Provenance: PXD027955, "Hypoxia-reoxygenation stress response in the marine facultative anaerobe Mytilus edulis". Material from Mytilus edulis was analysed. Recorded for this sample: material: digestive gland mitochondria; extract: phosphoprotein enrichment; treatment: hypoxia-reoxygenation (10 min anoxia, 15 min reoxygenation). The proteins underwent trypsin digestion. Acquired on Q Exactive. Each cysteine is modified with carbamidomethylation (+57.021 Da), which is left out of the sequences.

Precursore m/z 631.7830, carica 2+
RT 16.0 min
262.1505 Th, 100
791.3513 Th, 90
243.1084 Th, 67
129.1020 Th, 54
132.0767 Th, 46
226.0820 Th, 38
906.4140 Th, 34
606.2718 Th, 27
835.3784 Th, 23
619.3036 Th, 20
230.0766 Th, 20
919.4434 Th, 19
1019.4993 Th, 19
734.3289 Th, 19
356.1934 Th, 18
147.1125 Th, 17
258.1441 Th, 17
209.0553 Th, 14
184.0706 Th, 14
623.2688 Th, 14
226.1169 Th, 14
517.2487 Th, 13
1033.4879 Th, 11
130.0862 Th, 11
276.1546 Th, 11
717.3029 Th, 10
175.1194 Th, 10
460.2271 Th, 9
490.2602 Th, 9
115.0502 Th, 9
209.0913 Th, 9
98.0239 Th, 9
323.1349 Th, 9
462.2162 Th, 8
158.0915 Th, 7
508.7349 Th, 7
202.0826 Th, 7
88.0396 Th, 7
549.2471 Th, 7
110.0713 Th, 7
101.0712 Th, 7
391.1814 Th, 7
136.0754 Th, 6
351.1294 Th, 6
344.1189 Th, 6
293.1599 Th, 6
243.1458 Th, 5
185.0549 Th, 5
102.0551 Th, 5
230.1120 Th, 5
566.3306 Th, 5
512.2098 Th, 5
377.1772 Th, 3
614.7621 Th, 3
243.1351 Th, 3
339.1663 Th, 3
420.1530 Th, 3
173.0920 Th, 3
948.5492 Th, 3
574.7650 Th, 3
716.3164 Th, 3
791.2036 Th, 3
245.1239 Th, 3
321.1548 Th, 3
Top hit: NDNKGDELDSR
Confidence: 0.99
Not ruled out: none found
PTMs: none
Monoisotopic mass: 1261.5535 Da
Intensity explained: 43%
Backbone bonds with an ion: 10 of 10
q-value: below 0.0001
Observed mass: 1261.551 Da
Residues whose order the peaks leave open: none
What each peak is: y1 = 175.1194, y2 = 262.1505, y3 = 377.1772, y4 = 490.2602, y5 = 619.3036, y6 = 734.3289, y7 = 791.3513, y8 = 919.4434, y8++ = 460.2271, y9 = 1033.4879, y9++ = 517.2487, y10++ = 574.7650, b2 = 230.0766, b3 = 344.1189, y1-NH3 = 158.0915, y2-NH3 = 245.1239, y6-H2O = 716.3164, y6-NH3 = 717.3029, y9-NH3++ = 508.7349, b5-NH3 = 512.2098, a2 = 202.0826, precursor-NH3++ = 623.2688, int EL = 243.1351, int NK = 243.1458, D immonium = 88.0396, E immonium = 102.0551
Likely also present: NQIATQGSADEK (2+, m/z 631.30): y1 = 147.1125, b2 = 243.1084, y2 = 276.1546, b3 = 356.1934, y3 = 391.1814, y4 = 462.2162, y5 = 549.2471, y6 = 606.2718, y8 = 835.3784, y9 = 906.4140, y10 = 1019.4993